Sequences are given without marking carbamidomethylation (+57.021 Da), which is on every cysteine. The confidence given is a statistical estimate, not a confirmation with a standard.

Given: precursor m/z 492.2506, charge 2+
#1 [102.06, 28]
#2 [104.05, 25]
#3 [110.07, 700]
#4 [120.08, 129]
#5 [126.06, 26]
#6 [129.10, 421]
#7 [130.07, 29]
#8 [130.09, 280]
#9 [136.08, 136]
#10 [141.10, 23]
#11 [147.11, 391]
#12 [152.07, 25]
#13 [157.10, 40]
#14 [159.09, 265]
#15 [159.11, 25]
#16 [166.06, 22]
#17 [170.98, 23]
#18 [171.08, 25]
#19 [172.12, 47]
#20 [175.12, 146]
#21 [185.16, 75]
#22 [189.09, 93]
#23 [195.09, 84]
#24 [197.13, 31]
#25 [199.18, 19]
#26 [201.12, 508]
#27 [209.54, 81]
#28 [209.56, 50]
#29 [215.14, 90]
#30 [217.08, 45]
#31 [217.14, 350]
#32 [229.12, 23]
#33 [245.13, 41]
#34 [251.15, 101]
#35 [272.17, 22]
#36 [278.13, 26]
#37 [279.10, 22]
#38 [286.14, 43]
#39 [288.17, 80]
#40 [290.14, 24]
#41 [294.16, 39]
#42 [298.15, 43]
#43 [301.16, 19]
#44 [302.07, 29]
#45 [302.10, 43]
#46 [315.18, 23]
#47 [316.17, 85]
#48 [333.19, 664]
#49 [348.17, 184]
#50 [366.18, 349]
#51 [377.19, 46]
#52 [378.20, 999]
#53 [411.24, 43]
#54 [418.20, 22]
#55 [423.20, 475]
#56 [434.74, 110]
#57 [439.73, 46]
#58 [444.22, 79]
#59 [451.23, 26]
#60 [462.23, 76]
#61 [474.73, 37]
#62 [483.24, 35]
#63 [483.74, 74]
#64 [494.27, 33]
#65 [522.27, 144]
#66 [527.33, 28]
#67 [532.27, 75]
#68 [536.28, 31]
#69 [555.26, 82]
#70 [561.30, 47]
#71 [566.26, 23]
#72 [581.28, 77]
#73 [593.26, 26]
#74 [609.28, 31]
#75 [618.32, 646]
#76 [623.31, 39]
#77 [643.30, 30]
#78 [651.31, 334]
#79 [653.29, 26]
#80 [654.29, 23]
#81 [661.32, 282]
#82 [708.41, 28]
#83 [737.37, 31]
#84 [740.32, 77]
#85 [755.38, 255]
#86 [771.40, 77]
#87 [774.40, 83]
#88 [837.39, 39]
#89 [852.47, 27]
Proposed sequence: DLHGVEWK
Confidence: 0.99
Lower-ranked matches: none close
Formula: C45H66N12O13
Error: -0.6 ppm
Explained intensity: 71%
Backbone bonds with an ion: 7 of 7
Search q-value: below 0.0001
Observed mass: 982.487 Da
Peak annotations: 102.06 (Imm-E), 110.07 (Imm-H), 129.10 (y1-H2O), 130.09 (y1-NH3), 147.11 (y1), 157.10 (internal-GV), 159.09 (Imm-W), 195.09 (internal-HG), 201.12 (a2), 229.12 (b2), 251.15 (internal-LH), 286.14 (internal-GVE), 294.16 (internal-HGV), 315.18 (y2-H2O), 316.17 (y2-NH3), 333.19 (y2), 348.17 (b3-H2O), 366.18 (b3), 378.20 (y6++), 423.20 (b4), 434.74 (y7++), 444.22 (y3-H2O), 462.23 (y3), 483.24 (parent-H2O++), 483.74 (parent-NH3++), 494.27 (a5), 522.27 (b5), 561.30 (y4), 618.32 (y5), 623.31 (a6), 651.31 (b6), 737.37 (y6-H2O), 755.38 (y6), 837.39 (b7)

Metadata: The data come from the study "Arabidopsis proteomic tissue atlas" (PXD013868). Biological source: Arabidopsis thaliana. Tissues homogenized, trypsin digested; full proteome fractionated by hydrophilic strong anion exchange (24 fractions), phosphopeptides IMAC-enriched and basic RP fractionated; native SEC (Superose 6, 80 fractions); DDA on Q Exactive HF. Conditions of this sample: strain: Columbia-0; genotype: wild type. Proteolysis was carried out with trypsin. MS instrument: Q Exactive HF | fragmentation: HCD.